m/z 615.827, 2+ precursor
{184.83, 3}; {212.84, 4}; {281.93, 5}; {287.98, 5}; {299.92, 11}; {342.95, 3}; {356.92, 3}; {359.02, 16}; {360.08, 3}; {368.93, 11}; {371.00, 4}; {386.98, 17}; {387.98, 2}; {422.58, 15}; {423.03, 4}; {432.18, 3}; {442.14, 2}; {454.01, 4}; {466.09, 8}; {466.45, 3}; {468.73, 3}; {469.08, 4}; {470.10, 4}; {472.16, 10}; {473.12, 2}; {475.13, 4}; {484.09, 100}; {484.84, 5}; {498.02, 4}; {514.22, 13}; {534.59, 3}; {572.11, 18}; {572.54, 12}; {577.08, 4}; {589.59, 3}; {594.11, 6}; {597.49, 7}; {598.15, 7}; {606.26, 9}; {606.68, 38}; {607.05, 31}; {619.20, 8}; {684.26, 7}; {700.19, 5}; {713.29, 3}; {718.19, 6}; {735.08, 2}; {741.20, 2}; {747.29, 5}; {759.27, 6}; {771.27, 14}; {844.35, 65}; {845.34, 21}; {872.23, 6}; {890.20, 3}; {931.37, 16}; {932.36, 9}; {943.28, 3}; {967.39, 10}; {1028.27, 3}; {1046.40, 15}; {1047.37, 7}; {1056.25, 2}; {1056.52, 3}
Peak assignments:
b5: 484.09
y7: 844.35
parent-H2O 2+: 606.68
y7 iso1: 845.34
y10 2+: 572.11
b4: 386.98
y3 or a4: 359.02
y8: 931.37
y7 2+: 422.58
y9: 1046.40
b4-H2O: 368.93
b3: 299.92
y4: 472.16
y8 iso1: 932.36
b5-H2O or y8 2+: 466.09
y5: 619.20
y9 iso1: 1047.37
b8: 872.23
b6-H2O: 594.11
b7: 759.27
y2: 287.98
b3-H2O: 281.93
y6: 747.29
b10: 1056.52
b9: 943.28
b7-H2O: 741.20
b4 iso1: 387.98
y4 iso1: 473.12
Ranking:
1. SPDSPQFLALR, 0.99
PTMs: none
Matched intensity: 68%
From protein: Murein L,D-transpeptidase (HLI17_17075, A0A7Y2R6D5)
Precursor neutral mass: 1229.639 Da
Order not fixed by the main ion series: none

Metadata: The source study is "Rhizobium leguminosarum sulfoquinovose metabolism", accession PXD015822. Organism(s): Rhizobium cf. leguminosarum. Sample conditions: material: whole cell lysate; treatment: sulfoquinovose. Digestion enzyme: trypsin. Acquired on LTQ Orbitrap Elite with CID. Low-resolution MS/MS; allow 0.5 m/z on fragment masses.